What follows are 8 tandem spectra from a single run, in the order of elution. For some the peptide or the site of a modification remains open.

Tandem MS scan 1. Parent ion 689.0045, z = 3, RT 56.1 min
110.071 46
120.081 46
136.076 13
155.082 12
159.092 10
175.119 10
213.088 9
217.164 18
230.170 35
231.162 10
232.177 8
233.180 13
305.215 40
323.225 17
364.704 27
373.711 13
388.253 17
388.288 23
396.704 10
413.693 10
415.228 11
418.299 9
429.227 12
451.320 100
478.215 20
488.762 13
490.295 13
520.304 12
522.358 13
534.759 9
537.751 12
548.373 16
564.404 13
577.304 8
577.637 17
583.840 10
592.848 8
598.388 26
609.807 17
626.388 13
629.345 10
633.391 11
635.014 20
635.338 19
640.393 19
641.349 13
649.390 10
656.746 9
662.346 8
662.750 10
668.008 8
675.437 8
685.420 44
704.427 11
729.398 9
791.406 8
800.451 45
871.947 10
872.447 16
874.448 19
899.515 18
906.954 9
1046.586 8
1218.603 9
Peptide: (+304.21)-RM(+15.99)S(+79.97)DEFVDSFK(+304.21) (0.99)
Labelled peaks:
110.071 46 ?
120.081 46 imm F
136.076 13 ?
155.082 12 ?
159.092 10 ?
175.119 10 ?
213.088 9 ?
217.164 18 ?
230.170 35 ?
231.162 10 b1++
232.177 8 ?
233.180 13 ?
305.215 40 whole tag
323.225 17 ?
364.704 27 ?
373.711 13 ?
388.253 17 ?
388.288 23 ?
396.704 10 b4-H3PO4++
413.693 10 ?
415.228 11 ?
418.299 9 ?
429.227 12 ?
451.320 100 y1
478.215 20 ?
488.762 13 ?
490.295 13 ?
520.304 12 ?
522.358 13 ?
534.759 9 b6-H3PO4++
537.751 12 ?
548.373 16 ?
564.404 13 ?
577.304 8 ?
577.637 17 ?
583.840 10 ?
592.848 8 ?
598.388 26 y2
609.807 17 ?
626.388 13 ?
629.345 10 ?
633.391 11 ?
635.014 20 ?
635.338 19 ?
640.393 19 ?
641.349 13 ?
649.390 10 ?
656.746 9 ?
662.346 8 ?
662.750 10 ?
668.008 8 ?
675.437 8 ?
685.420 44 y3
704.427 11 ?
729.398 9 ?
791.406 8 ?
800.451 45 y4
871.947 10 ?
872.447 16 ?
874.448 19 ?
899.515 18 y5
906.954 9 ?
1046.586 8 y6
1218.603 9 ?

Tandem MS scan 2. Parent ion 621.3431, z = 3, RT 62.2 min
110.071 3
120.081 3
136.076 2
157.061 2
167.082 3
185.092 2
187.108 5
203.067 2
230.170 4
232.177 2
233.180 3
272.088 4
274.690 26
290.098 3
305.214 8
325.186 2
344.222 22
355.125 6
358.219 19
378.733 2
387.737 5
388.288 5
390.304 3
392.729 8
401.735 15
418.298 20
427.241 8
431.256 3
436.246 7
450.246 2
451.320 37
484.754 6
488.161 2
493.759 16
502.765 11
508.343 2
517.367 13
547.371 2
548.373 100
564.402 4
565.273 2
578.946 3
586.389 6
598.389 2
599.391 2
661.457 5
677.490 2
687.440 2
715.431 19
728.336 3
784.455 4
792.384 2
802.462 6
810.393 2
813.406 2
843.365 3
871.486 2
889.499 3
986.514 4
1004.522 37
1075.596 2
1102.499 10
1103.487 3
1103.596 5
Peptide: (+304.21)-LVS(+79.97)ESSDVLPK(+304.21) (0.99)
Labelled peaks:
110.071 3 ?
120.081 3 ?
136.076 2 ?
157.061 2 ?
167.082 3 ?
185.092 2 ?
187.108 5 ?
203.067 2 int(SD)
230.170 4 ?
232.177 2 ?
233.180 3 ?
272.088 4 int(SSD-H2O)
274.690 26 y2++
290.098 3 int(SSD)
305.214 8 whole tag
325.186 2 ?
344.222 22 ?
355.125 6 ?
358.219 19 ?
378.733 2 ?
387.737 5 ?
388.288 5 ?
390.304 3 a1
392.729 8 ?
401.735 15 ?
418.298 20 b1
427.241 8 ?
431.256 3 ?
436.246 7 ?
450.246 2 ?
451.320 37 y1
484.754 6 ?
488.161 2 ?
493.759 16 ?
502.765 11 ?
508.343 2 ?
517.367 13 b2
547.371 2 ?
548.373 100 y2
564.402 4 ?
565.273 2 ?
578.946 3 ?
586.389 6 b3-H3PO4
598.389 2 ?
599.391 2 ?
661.457 5 y3
677.490 2 ?
687.440 2 ?
715.431 19 b4-H3PO4
728.336 3 ?
784.455 4 ?
792.384 2 ?
802.462 6 b5-H3PO4
810.393 2 ?
813.406 2 b4
843.365 3 ?
871.486 2 ?
889.499 3 b6-H3PO4
986.514 4 ?
1004.522 37 b7-H3PO4
1075.596 2 ?
1102.499 10 b7
1103.487 3 ?
1103.596 5 b8-H3PO4

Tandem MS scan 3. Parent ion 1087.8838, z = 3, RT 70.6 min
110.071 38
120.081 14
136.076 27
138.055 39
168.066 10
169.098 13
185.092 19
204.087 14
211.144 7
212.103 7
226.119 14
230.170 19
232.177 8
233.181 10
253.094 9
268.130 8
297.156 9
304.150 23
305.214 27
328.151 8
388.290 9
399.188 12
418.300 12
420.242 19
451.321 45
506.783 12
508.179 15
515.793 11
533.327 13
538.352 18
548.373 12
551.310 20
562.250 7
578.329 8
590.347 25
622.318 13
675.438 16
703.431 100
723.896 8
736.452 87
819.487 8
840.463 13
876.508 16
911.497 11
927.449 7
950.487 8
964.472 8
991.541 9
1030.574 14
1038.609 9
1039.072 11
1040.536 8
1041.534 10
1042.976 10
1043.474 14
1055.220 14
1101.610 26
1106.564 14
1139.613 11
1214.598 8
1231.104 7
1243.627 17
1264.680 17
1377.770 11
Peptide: (+304.21)-DLGLPTEAYISVEEVHDDGT(+79.97)PTSK(+304.21) (0.90)
Labelled peaks:
110.071 38 imm H
120.081 14 ?
136.076 27 imm Y
138.055 39 ?
168.066 10 ?
169.098 13 ?
185.092 19 ?
204.087 14 ?
211.144 7 int(LP)
212.103 7 ?
226.119 14 ?
230.170 19 ?
232.177 8 ?
233.181 10 ?
253.094 9 int(HD)
268.130 8 ?
297.156 9 ?
304.150 23 ?
305.214 27 whole tag
328.151 8 int(PTE)
388.290 9 ?
399.188 12 int(PTEA)
418.300 12 ?
420.242 19 b1
451.321 45 y1
506.783 12 ?
508.179 15 ?
515.793 11 ?
533.327 13 b2
538.352 18 y2
548.373 12 ?
551.310 20 ?
562.250 7 int(PTEAY)
578.329 8 ?
590.347 25 b3
622.318 13 y9-H3PO4++
675.438 16 a4
703.431 100 b4
723.896 8 ?
736.452 87 y4
819.487 8 y5-H3PO4
840.463 13 ?
876.508 16 y6-H3PO4
911.497 11 ?
927.449 7 ?
950.487 8 y15-H3PO4++
964.472 8 ?
991.541 9 y7-H3PO4
1030.574 14 b7
1038.609 9 ?
1039.072 11 ?
1040.536 8 ?
1041.534 10 ?
1042.976 10 ?
1043.474 14 ?
1055.220 14 prec-H3PO4+++
1101.610 26 b8
1106.564 14 y8-H3PO4
1139.613 11 ?
1214.598 8 b20-H3PO4++
1231.104 7 y20-H3PO4++
1243.627 17 y9-H3PO4
1264.680 17 b9
1377.770 11 b10

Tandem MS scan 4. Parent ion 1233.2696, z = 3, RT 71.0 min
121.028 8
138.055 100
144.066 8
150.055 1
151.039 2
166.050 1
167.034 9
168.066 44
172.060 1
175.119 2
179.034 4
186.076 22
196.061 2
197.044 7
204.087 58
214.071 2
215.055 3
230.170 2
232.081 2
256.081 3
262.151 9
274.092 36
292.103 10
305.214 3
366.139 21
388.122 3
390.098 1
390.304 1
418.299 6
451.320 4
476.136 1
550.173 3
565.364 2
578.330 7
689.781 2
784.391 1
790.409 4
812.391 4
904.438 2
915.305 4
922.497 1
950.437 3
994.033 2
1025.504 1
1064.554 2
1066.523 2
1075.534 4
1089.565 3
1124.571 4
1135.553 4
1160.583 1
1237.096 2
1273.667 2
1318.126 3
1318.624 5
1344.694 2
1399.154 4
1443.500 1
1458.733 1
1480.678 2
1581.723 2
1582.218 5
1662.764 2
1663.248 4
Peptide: (+304.21)-HSSGEQDTSTLPS(+79.97)PPLLTTVEDVNQDNK(+304.21) (0.35); (+304.21)-HSSGEQDTS(+79.97)TLPSPPLLTTVEDVNQDNK(+304.21) (0.05); (+304.21)-HSSGEQDTST(+79.97)LPSPPLLTTVEDVNQDNK(+304.21) (0.05); anything else (0.55)
Labelled peaks under the best match:
121.028 8 ?
138.055 100 ?
144.066 8 ?
150.055 1 ?
151.039 2 ?
166.050 1 ?
167.034 9 ?
168.066 44 ?
172.060 1 ?
175.119 2 ?
179.034 4 ?
186.076 22 ?
196.061 2 ?
197.044 7 ?
204.087 58 ?
214.071 2 ?
215.055 3 ?
230.170 2 ?
232.081 2 ?
256.081 3 ?
262.151 9 ?
274.092 36 ?
292.103 10 ?
305.214 3 whole tag
366.139 21 ?
388.122 3 ?
390.098 1 ?
390.304 1 ?
418.299 6 ?
451.320 4 y1
476.136 1 ?
550.173 3 ?
565.364 2 y2
578.330 7 ?
689.781 2 ?
784.391 1 b5-H2O
790.409 4 ?
812.391 4 ?
904.438 2 b15-H3PO4++
915.305 4 ?
922.497 1 y5
950.437 3 ?
994.033 2 y15++
1025.504 1 ?
1064.554 2 ?
1066.523 2 b17++
1075.534 4 ?
1089.565 3 ?
1124.571 4 ?
1135.553 4 ?
1160.583 1 ?
1237.096 2 ?
1273.667 2 ?
1318.126 3 ?
1318.624 5 ?
1344.694 2 ?
1399.154 4 ?
1443.500 1 ?
1458.733 1 ?
1480.678 2 ?
1581.723 2 ?
1582.218 5 ?
1662.764 2 ?
1663.248 4 ?

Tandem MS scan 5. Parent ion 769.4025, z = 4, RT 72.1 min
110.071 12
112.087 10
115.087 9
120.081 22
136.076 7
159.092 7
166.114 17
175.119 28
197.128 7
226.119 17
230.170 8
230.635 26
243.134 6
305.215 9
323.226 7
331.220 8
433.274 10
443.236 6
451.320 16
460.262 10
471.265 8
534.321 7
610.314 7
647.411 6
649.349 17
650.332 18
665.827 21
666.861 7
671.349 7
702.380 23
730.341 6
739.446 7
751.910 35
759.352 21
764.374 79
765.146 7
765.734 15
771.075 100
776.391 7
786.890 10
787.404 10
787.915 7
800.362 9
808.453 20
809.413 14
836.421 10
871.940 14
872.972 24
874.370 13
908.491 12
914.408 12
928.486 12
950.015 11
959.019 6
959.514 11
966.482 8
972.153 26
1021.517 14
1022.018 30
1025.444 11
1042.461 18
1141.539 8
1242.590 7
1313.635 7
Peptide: (+304.21)-QTDDLRGEIAVLEATVQNNQDERR (0.99)
Labelled peaks:
110.071 12 ?
112.087 10 imm R-NH3
115.087 9 ?
120.081 22 ?
136.076 7 ?
159.092 7 ?
166.114 17 y2++
175.119 28 y1
197.128 7 ?
226.119 17 ?
230.170 8 ?
230.635 26 y3++
243.134 6 int(EI)
305.215 9 whole tag
323.226 7 ?
331.220 8 y2
433.274 10 b1
443.236 6 y3-NH3
451.320 16 ?
460.262 10 y3
471.265 8 ?
534.321 7 b2
610.314 7 b8++
647.411 6 ?
649.349 17 b3
650.332 18 ?
665.827 21 y11++
666.861 7 b9++
671.349 7 ?
702.380 23 b10++
730.341 6 y12++
739.446 7 ?
751.910 35 b11++
759.352 21 ?
764.374 79 b4
765.146 7 prec-NH3++++
765.734 15 ?
771.075 100 y20+++
776.391 7 ?
786.890 10 y13++
787.404 10 ?
787.915 7 ?
800.362 9 y6-NH3
808.453 20 b12++
809.413 14 y21+++
836.421 10 y14++
871.940 14 y15++
872.972 24 b13++
874.370 13 ?
908.491 12 b14++
914.408 12 y7-NH3
928.486 12 y16++
950.015 11 b15-H2O++
959.019 6 b15++
959.514 11 b15++ 13C
966.482 8 ?
972.153 26 ?
1021.517 14 y18++
1022.018 30 y18++ 13C
1025.444 11 ?
1042.461 18 y8-NH3
1141.539 8 y9-NH3
1242.590 7 y10-NH3
1313.635 7 ?

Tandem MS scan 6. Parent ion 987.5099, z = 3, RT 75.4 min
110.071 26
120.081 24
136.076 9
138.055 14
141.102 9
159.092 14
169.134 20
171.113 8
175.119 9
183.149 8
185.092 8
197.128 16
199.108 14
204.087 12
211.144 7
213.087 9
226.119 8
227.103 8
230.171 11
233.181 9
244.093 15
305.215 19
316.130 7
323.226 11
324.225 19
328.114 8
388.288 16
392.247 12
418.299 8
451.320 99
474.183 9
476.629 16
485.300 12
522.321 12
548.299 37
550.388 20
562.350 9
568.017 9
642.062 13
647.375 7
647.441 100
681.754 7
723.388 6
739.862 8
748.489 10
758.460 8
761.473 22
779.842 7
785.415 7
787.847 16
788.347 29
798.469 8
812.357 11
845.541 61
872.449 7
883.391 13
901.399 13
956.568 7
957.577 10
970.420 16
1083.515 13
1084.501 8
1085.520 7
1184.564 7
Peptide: (+304.21)-SSS(+79.97)PSASLTENELLWEPTPVK(+304.21) (0.75); (+304.21)-SS(+79.97)SPSASLTENELLWEPTPVK(+304.21) (0.15)
Labelled peaks under the best match:
110.071 26 ?
120.081 24 ?
136.076 9 ?
138.055 14 ?
141.102 9 ?
159.092 14 imm W
169.134 20 int(PV-CO)
171.113 8 int(PT-CO)
175.119 9 ?
183.149 8 ?
185.092 8 int(PS)
197.128 16 int(PV)
199.108 14 int(PT)
204.087 12 ?
211.144 7 ?
213.087 9 ?
226.119 8 ?
227.103 8 int(EP)
230.171 11 ?
233.181 9 ?
244.093 15 int(EN)
305.215 19 whole tag
316.130 7 int(WE)
323.226 11 ?
324.225 19 y3++
328.114 8 ?
388.288 16 ?
392.247 12 b1
418.299 8 ?
451.320 99 y1
474.183 9 int(TENE)
476.629 16 ?
485.300 12 ?
522.321 12 ?
548.299 37 b3-H3PO4
550.388 20 y2
562.350 9 ?
568.017 9 ?
642.062 13 ?
647.375 7 ?
647.441 100 y3
681.754 7 ?
723.388 6 ?
739.862 8 ?
748.489 10 y4
758.460 8 ?
761.473 22 ?
779.842 7 ?
785.415 7 ?
787.847 16 ?
788.347 29 ?
798.469 8 ?
812.357 11 b5-H2O
845.541 61 y5
872.449 7 ?
883.391 13 b6-H2O
901.399 13 b6
956.568 7 y6-H2O
957.577 10 ?
970.420 16 b7-H2O
1083.515 13 ?
1084.501 8 ?
1085.520 7 ?
1184.564 7 ?

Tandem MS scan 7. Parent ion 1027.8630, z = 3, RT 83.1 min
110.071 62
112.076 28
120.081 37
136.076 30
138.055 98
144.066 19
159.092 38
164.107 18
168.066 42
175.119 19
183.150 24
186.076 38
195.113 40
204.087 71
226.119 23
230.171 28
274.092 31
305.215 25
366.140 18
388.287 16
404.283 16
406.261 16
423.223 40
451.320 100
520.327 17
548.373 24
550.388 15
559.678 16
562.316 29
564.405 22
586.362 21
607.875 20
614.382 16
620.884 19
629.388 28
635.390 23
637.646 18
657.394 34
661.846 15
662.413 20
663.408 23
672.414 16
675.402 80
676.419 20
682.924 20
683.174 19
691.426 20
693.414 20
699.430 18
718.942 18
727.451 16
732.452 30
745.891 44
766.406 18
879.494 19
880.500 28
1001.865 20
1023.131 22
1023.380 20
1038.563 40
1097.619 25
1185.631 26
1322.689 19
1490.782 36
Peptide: (+304.21)-TSS(+79.97)LPPLDWPLPAHFGQC(+57.02)ELK(+304.21) (0.70); (+304.21)-TS(+79.97)SLPPLDWPLPAHFGQC(+57.02)ELK(+304.21) (0.25)
Labelled peaks under the best match:
110.071 62 imm H
112.076 28 ?
120.081 37 imm F
136.076 30 ?
138.055 98 ?
144.066 19 ?
159.092 38 imm W
164.107 18 ?
168.066 42 ?
175.119 19 ?
183.150 24 ?
186.076 38 ?
195.113 40 ?
204.087 71 ?
226.119 23 ?
230.171 28 ?
274.092 31 ?
305.215 25 whole tag
366.140 18 ?
388.287 16 ?
404.283 16 ?
406.261 16 b1
423.223 40 int(PPLD)
451.320 100 y1
520.327 17 ?
548.373 24 ?
550.388 15 ?
559.678 16 ?
562.316 29 b3-H3PO4
564.405 22 y2
586.362 21 ?
607.875 20 ?
614.382 16 ?
620.884 19 ?
629.388 28 ?
635.390 23 ?
637.646 18 ?
657.394 34 ?
661.846 15 y8++
662.413 20 ?
663.408 23 ?
672.414 16 ?
675.402 80 b4-H3PO4
676.419 20 y3-NH3
682.924 20 ?
683.174 19 ?
691.426 20 ?
693.414 20 ?
699.430 18 ?
718.942 18 ?
727.451 16 ?
732.452 30 ?
745.891 44 y10++
766.406 18 ?
879.494 19 ?
880.500 28 ?
1001.865 20 ?
1023.131 22 ?
1023.380 20 ?
1038.563 40 y6
1097.619 25 b8-H3PO4
1185.631 26 y7
1322.689 19 y8
1490.782 36 y10

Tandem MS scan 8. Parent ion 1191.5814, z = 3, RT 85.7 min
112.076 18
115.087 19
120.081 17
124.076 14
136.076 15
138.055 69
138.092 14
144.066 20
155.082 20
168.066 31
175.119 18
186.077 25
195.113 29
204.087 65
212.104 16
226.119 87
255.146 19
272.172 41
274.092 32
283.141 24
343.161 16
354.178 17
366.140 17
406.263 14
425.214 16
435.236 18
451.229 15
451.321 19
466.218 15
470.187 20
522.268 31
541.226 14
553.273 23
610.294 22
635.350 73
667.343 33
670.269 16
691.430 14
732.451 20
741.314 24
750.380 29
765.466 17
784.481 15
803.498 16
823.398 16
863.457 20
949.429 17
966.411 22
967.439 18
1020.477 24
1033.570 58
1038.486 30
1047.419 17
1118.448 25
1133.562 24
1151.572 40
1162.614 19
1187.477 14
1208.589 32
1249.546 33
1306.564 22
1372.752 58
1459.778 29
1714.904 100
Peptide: (+304.21)-TTC(+57.02)S(+79.97)SGSALGPGAGAAQPSASPLEGLLDLSYPR (0.50); (+304.21)-TTC(+57.02)SS(+79.97)GSALGPGAGAAQPSASPLEGLLDLSYPR (0.40)
Labelled peaks under the best match:
112.076 18 ?
115.087 19 ?
120.081 17 ?
124.076 14 ?
136.076 15 imm Y
138.055 69 ?
138.092 14 ?
144.066 20 ?
155.082 20 int(GP)
168.066 31 ?
175.119 18 y1
186.077 25 ?
195.113 29 ?
204.087 65 ?
212.104 16 int(GPG)
226.119 87 int(QP)
255.146 19 y2-NH3
272.172 41 y2
274.092 32 ?
283.141 24 int(GPGA)
343.161 16 int(PSAS)
354.178 17 int(PGAGA)
366.140 17 ?
406.263 14 b1
425.214 16 int(PGAGAA)
435.236 18 y3
451.229 15 ?
451.321 19 ?
466.218 15 ?
470.187 20 ?
522.268 31 y4
541.226 14 ?
553.273 23 ?
610.294 22 ?
635.350 73 y5
667.343 33 b3
670.269 16 ?
691.430 14 ?
732.451 20 ?
741.314 24 ?
750.380 29 y6
765.466 17 ?
784.481 15 ?
803.498 16 ?
823.398 16 b5-H3PO4
863.457 20 y7
949.429 17 ?
966.411 22 ?
967.439 18 ?
1020.477 24 ?
1033.570 58 y9
1038.486 30 b8-H3PO4
1047.419 17 b7-H2O
1118.448 25 b8-H2O
1133.562 24 ?
1151.572 40 b9-H3PO4
1162.614 19 y10
1187.477 14 ?
1208.589 32 b10-H3PO4
1249.546 33 b9
1306.564 22 b10
1372.752 58 y12
1459.778 29 y13
1714.904 100 y16

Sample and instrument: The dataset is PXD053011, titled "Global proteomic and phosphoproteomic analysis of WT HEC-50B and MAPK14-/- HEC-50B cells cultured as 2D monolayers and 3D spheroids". Material from Homo sapiens was analysed. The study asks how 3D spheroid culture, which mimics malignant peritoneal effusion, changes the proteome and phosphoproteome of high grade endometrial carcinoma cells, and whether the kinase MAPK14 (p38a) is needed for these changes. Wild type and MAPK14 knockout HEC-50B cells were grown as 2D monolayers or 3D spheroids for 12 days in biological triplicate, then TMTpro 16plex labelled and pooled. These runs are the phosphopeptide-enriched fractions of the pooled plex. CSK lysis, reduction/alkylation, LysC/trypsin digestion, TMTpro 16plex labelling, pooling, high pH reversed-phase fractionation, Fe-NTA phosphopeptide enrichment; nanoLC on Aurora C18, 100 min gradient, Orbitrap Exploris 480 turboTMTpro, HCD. Conditions of this sample: strain: HEC-50B; material: cells; time: 12 days culture; extract: phosphopeptides (Fe-NTA enrichment); mixed conditions: wild type and MAPK14 knockout, 2D monolayer and 3D spheroid; fraction: 2. The proteins had been digested by trypsin. The instrument in this experiment was Orbitrap Exploris 480; ions were fragmented by HCD.